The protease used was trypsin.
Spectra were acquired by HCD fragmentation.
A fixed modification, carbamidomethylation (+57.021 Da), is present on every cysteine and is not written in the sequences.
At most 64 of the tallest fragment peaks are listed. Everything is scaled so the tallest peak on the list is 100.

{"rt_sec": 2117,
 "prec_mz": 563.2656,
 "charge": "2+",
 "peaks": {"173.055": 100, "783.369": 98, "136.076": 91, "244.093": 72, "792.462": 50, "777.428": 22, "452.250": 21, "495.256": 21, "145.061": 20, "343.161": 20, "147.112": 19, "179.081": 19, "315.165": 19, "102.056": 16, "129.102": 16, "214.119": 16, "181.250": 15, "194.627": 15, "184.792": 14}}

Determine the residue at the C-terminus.
That is lysine (K).

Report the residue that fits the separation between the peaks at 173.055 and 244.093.
Between the peaks lies a gap of 71.038, matching alanine (A), for which the residue mass is 71.037.

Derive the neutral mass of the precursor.
A neutral mass of 1124.517 Da follows from (m/z − 1.00728) × 2.

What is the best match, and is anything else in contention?
[Carbamyl]-EAVAMESFAK
Probability correct: 90%

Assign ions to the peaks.
  102.056 immonium E
  129.102 y1-H2O
  145.061 a1
  147.112 y1
  173.055 b1
  244.093 b2
  315.165 a3
  343.161 b3
  452.250 y4
  783.369 y7

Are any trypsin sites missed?
No, none.

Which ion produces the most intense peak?
The peak at m/z 173.055 belongs to b1, i.e. the first residue (E), charge 1+.